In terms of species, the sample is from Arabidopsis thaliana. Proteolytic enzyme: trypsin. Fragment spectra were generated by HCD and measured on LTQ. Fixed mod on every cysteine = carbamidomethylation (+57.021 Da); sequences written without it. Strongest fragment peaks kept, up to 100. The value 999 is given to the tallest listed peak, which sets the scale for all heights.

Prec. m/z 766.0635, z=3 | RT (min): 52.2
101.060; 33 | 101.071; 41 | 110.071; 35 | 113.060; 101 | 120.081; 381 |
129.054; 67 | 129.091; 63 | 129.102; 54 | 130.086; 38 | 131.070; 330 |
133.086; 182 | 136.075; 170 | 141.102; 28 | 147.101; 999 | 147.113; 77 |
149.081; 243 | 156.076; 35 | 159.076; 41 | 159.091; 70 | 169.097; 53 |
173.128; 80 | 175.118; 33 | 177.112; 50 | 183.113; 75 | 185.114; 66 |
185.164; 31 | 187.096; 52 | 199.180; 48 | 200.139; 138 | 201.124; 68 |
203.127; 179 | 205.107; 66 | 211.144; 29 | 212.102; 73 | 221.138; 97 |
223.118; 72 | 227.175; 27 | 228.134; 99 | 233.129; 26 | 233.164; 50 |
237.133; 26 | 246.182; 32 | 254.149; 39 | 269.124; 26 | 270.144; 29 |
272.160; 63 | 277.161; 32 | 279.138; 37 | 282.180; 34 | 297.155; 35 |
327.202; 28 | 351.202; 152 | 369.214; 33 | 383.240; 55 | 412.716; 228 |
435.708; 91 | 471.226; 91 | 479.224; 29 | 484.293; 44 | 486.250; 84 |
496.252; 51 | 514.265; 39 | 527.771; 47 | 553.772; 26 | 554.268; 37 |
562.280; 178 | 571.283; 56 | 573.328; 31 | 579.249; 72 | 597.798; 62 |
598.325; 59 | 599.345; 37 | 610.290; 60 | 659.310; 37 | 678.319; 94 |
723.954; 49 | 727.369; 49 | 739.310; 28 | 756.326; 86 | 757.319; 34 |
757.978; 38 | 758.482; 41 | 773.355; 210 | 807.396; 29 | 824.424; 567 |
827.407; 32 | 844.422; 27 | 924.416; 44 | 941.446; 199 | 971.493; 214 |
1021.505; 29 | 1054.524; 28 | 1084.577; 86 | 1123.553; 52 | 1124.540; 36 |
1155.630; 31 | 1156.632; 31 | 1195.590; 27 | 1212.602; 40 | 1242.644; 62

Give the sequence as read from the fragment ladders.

In neutral form, the 3+ precursor at m/z 766.0635 has a mass of 2295.169 Da.

The y ladder begins at 19.018 (water plus a proton) and is read from the C-terminus:
y1 147.113: +128.095 = K
y2 246.182: +99.069 = V
y3 383.240: +137.058 = H
y4 484.293: +101.053 = T
y5 598.325: +114.032 = N
y6 727.369: +129.044 = E
y7 824.424: +97.055 = P
y8 971.493: +147.069 = F
y9 1084.577: +113.084 = L/I
y11 1242.644: +158.067 = tentatively A + S, or G + T, order unknown
Gap between the last y ion and the whole peptide (MH+): 1053.53 = residues not identified by this step

b ladder, read from the N-terminal end, beginning with a proton (1.007):
b2 212.102: +211.095 = tentatively N + P, order unknown
b3 269.124: +57.022 = G
b5 496.252: +227.128 = tentatively A + R, or L/I + N, or Q + V, order unknown
b6 610.290: +114.038 = N
b7 773.355: +163.065 = Y
b9 941.446: +168.091 = tentatively A + P, order unknown
b10 1054.524: +113.078 = L/I
b12 1212.602: +158.078 = tentatively A + S, or G + T, order unknown

Sequence with mass gaps: (211.095 Da)G(227.128 Da)NY(168.091 Da)L(158.078 Da)LFPENTHVK. L = Leu or Ile.

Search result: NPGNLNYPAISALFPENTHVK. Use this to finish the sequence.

NP accounts for the 211.095 gap (calc. 211.096).
NL accounts for the 227.128 gap (calc. 227.127).
PA accounts for the 168.091 gap (calc. 168.090).
SA accounts for the 158.078 gap (calc. 158.069).
Whole peptide: calculated 2295.165 Da, measured 2295.169.

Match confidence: fairly confident, 95%
Matched peaks: 147.113 y1+ +K, 246.182 y2+ +V, 383.240 y3+ +H, 484.293 y4+ +T, 598.325 y5+ +N, 727.369 y6+ +E, 824.424 y7+ +P, 412.716 y7++, 971.493 y8+ +F, 486.250 y8++, 1084.577 y9+ +L, 1242.644 y11+ +SA, 212.102 b2+ +NP, 269.124 b3+ +G, 496.252 b5+ +NL, 610.290 b6+ +N, 773.355 b7+ +Y, 941.446 b9+ +PA, 1054.524 b10+ +I, 1212.602 b12+ +SA, 129.102 y1-H2O+, 130.086 y1-NH3+, 807.396 y7-NH3+, 479.224 b5-NH3+, 756.326 b7-NH3+, 924.416 b9-NH3+, 1123.553 b11-H2O+, 1124.540 b11-NH3+, 254.149 AIS-H2O internal, 272.160 AIS internal, 282.180 PAI internal, 369.214 PAIS internal, 579.249 PENTH internal, 659.310 PGNLNY internal, 678.319 PENTHV internal, 110.071 H immonium, 120.081 F immonium, 136.075 Y immonium